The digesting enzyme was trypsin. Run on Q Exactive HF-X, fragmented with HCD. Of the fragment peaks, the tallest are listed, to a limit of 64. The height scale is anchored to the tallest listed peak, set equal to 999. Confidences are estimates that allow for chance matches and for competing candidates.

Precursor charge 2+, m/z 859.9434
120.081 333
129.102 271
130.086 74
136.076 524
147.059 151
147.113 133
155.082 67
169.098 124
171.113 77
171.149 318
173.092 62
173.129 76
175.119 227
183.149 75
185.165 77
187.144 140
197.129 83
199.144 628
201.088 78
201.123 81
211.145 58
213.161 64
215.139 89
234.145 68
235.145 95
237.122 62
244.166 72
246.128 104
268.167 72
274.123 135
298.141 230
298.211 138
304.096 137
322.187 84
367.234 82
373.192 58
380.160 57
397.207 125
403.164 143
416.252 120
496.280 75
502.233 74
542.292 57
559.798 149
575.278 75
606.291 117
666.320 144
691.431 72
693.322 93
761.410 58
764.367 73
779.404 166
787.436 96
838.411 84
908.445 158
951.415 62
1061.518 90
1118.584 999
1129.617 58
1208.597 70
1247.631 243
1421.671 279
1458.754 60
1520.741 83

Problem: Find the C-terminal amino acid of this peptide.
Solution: Arginine [R].

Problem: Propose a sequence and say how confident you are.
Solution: VVVC(pam)EPIELSQEFR (strong, 90%)

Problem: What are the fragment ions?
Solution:
F immonium 120.081
a2 171.149
internal LS-CO 173.129
y1 175.119
internal PI-CO 183.149
b2 199.144
internal LS 201.123
internal PI 211.145
internal VC(pam)-CO 246.128
internal VC(pam) 274.123
b3 298.211
internal C(pam)E 304.096
y2 322.187
internal VVC(pam) 373.192
internal VC(pam)E 403.164
internal VVC(pam)E 502.233
y9 2+ 559.798
y5 666.320
y6 779.404
y7 908.445
y9 1118.584
y10 1247.631
y11 1421.671
y12 1520.741

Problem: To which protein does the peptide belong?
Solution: NADH dehydrogenase subunit 9 (nad9, E6ZES7), residues 162 to 175.

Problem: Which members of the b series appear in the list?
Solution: b2 and b3.